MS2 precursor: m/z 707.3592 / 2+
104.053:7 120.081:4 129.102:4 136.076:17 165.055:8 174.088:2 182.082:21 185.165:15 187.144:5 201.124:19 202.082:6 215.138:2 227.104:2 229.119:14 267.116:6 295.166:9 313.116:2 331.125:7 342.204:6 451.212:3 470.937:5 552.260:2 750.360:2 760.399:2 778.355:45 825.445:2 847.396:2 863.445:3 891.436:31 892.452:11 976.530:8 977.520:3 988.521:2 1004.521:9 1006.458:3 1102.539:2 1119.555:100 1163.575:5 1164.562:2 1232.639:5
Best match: MYRTPEIIDLY
ID confidence: almost certain, 99%
Chemical formula: C65H100N14O19S
Calculated monoisotopic mass: 1412.7010 Da
Mass error: +2.0 ppm
Cleavages seen: 7 of 10
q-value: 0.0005
Protein: Cyclin-G-associated kinase (GAK, O14976)
Precursor neutral mass: 1412.704 Da
Stretches of unproven order: M1-R3, P5-E6
Assignments: 182.082 = y1, 295.166 = y2, 451.212 = b3, 552.260 = b4, 778.355 = b6, 891.436 = b7, 1004.521 = b8, 1119.555 = b9, 1232.639 = b10, 1102.539 = b9-NH3, 267.116 = a2, 750.360 = a6, 863.445 = a7, 976.530 = a8, 201.124 = int. ID-CO, 227.104 = int. PE, 229.119 = int. ID, 342.204 = int. IID, 104.053 = M immonium, 136.076 = Y immonium

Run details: The specimen is from Homo sapiens. The sample: extract: MHC class I immunoprecipitated peptides. Was there a digestion step? No, the peptides were measured without protease treatment. Instrument of acquisition: orbitrap.